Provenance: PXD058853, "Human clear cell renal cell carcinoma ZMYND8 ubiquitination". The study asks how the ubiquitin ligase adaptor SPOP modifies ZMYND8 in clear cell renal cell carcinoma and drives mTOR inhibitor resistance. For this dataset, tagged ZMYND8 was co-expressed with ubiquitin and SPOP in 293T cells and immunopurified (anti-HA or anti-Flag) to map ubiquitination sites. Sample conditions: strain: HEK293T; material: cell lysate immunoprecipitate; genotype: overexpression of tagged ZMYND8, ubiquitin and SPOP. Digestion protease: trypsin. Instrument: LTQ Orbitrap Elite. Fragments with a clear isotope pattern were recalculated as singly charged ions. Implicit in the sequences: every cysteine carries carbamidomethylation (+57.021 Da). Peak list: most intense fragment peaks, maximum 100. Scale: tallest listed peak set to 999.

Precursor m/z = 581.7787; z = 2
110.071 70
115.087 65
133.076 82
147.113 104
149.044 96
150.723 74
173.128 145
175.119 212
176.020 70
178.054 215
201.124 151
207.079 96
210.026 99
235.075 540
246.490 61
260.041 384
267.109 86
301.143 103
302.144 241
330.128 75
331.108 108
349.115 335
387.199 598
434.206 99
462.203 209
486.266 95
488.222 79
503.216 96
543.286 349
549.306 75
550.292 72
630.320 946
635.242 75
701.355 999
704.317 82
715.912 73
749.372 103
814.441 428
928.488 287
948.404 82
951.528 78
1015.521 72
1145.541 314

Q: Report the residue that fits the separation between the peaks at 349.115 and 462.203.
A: The match is leucine or isoleucine (L/I): gap 113.088, residue mass 113.084.

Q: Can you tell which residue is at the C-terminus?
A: Arginine [R].

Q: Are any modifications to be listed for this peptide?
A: Yes. Present: oxidation on M1.

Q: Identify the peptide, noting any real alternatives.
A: M(+15.99)SNLASGVPDR (almost certain, 99%)

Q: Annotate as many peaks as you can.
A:
701.355 y7
630.320 y6
387.199 y3
235.075 b2
814.441 y8
543.286 y5
349.115 b3
928.488 y9
175.119 y1
462.203 b4
331.108 b3-H2O
434.206 a4
207.079 a2
486.266 y4
1015.521 y10

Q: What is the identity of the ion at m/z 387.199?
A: The annotation at m/z 387.199 is y3, which stands for the last 3 residues (PDR), charge 1+.

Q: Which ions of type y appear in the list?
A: y1, y3, y4, y5, y6, y7, y8, y9 and y10.